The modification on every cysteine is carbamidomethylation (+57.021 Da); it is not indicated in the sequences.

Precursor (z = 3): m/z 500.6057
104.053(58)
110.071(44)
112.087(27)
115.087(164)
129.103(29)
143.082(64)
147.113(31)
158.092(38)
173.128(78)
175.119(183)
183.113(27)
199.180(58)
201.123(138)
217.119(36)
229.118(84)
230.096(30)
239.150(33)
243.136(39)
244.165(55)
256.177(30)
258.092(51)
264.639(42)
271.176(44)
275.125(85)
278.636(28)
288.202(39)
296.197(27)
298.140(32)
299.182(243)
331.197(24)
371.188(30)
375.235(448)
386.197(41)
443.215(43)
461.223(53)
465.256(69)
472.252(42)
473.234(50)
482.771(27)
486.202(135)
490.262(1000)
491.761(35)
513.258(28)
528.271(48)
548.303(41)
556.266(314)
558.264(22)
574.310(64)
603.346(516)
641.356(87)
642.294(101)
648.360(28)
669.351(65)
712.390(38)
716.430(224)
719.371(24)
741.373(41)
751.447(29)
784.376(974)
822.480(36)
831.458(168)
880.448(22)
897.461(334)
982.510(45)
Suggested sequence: [+43.0058]-VRPCIDLIDSLR, 0.99
Molecular formula: C63H110N20O20S
Calculated mass: 1498.7926 Da
Error: +1.8 ppm
Matched intensity: 80%
Observed mass: 1498.795 Da
Stretches of unproven order: P3-C4
Matched peaks:
| m/z | ion |
|---|---|
| 112.087 | immonium R-NH3 |
| 115.087 | a1 |
| 143.082 | b1 |
| 158.092 | y1-NH3 |
| 173.128 | int(SL-CO) |
| 175.119 | y1 |
| 183.113 | int(SL-H2O) |
| 201.123 | int(SL) |
| 229.118 | int(ID) |
| 230.096 | int(PC-CO) |
| 258.092 | int(PC) |
| 271.176 | y2-NH3 |
| 278.636 | b4++ |
| 288.202 | y2 |
| 299.182 | b2 |
| 375.235 | y3 |
| 472.252 | y4-H2O |
| 473.234 | y4-NH3 |
| 486.202 | int(PCID) |
| 490.262 | y4 |
| 528.271 | a4 |
| 556.266 | b4 |
| 603.346 | y5 |
| 641.356 | a5 |
| 669.351 | b5 |
| 716.430 | y6 |
| 784.376 | b6 |
| 831.458 | y7 |
| 897.461 | b7 |

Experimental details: The sample derives from Homo sapiens. Sample details: material: cell line; strain: KURAMOCHI. Digestion enzyme: trypsin. Note that fragmentation was by HCD.